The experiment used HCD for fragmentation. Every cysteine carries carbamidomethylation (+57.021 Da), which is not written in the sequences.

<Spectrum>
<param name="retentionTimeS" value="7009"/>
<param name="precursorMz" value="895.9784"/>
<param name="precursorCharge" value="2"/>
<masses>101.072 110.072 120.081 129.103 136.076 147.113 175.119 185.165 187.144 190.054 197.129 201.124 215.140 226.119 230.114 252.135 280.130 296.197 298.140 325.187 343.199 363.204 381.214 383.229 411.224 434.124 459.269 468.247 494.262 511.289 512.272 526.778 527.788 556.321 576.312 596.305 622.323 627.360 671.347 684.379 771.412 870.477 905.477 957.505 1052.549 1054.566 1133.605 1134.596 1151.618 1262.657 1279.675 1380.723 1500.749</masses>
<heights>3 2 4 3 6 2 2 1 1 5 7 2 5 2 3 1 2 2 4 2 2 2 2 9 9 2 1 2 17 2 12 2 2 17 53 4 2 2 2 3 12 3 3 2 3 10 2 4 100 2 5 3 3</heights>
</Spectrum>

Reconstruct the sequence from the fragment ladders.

The 2+ precursor ion, m/z 895.9784, has neutral mass 1789.942 Da.

y series, reading in from the C-terminus, initial value water plus a proton (19.018):
y 459.269: +440.251 = residues left unassigned
y 556.321: +97.052 = P
y 627.360: +71.039 = A
y 684.379: +57.019 = G
y 771.412: +87.033 = S
y 870.477: +99.065 = V
y 957.505: +87.028 = S
y 1054.566: +97.061 = P
y 1151.618: +97.052 = P
y 1279.675: +128.057 = Q
y 1380.723: +101.048 = T
From the end of the y ladder to the whole peptide (MH+): 410.23 = residues left unassigned

b ions: N-terminus first, starting mass one proton (1.007):
b 298.140: +297.133 = residues left unassigned
b 411.224: +113.084 = L/I
b 512.272: +101.048 = T

Sequence with mass gaps: {297.133}LTQPPSVSGAP{440.251}. Mass does not tell L from I, so L stands for either.

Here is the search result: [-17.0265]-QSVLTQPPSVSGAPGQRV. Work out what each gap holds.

297.133: [-17.0265]-QSV, 297.132 by calculation
440.251: GQRV, 440.250 by calculation
Whole peptide: calculated 1789.932 Da, measured 1789.942.

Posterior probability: 0.99
Annotation:
y4 459.269
y5 556.321
y6 627.360
y7 684.379
y8 771.412
y9 870.477
y10 957.505
y11 1054.566
y11 2+ 527.788
y12 1151.618
y12 2+ 576.312
y13 1279.675
y14 1380.723
b3 298.140
b4 411.224
b5 512.272
y12-H2O 1133.605
y12-NH3 1134.596
y13-NH3 1262.657
b3-H2O 280.130
b5-H2O 494.262
b6-H2O 622.323
a4 383.229
internal-LT-CO 187.144
internal-LT-H2O 197.129
internal-LT 215.140
internal-QP 226.119
internal-TQ 230.114
internal-LTQ-H2O 325.187
internal-LTQ 343.199
internal-PPSV 381.214
internal-PPSVS 468.247
immonium Q 101.072